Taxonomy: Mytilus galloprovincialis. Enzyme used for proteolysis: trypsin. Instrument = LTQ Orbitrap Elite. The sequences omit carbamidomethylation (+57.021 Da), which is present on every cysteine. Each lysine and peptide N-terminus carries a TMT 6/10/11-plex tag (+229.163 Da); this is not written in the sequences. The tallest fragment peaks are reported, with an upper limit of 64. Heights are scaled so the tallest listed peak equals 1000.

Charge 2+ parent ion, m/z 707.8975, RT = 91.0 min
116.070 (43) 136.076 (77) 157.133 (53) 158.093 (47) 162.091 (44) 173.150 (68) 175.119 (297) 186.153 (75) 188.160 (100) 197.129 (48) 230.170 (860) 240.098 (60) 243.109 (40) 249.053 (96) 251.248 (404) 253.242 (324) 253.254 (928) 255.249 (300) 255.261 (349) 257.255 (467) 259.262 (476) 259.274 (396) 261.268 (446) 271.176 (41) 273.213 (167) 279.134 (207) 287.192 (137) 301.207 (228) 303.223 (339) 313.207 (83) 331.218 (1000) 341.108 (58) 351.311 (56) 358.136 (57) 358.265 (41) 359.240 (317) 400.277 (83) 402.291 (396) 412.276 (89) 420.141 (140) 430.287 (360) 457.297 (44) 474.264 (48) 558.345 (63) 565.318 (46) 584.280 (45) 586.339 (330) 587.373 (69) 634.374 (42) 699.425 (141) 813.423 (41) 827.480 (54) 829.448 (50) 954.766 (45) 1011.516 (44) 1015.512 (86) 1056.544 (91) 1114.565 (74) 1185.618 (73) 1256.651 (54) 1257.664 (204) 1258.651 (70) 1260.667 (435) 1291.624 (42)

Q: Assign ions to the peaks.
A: 175.119 (y1) | 359.240 (y3) | 474.264 (y4) | 829.448 (y7) | 1015.512 (y9) | 301.207 (b1) | 400.277 (b2) | 457.297 (b3) | 586.339 (b4) | 699.425 (b5) | 827.480 (b6) | 1056.544 (b8) | 158.093 (y1-NH3) | 271.176 (y2-NH3) | 273.213 (a1) | 558.345 (a4) | 230.170 (cleaved tag)

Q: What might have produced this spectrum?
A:
* AVGELQNDAIR [0.99]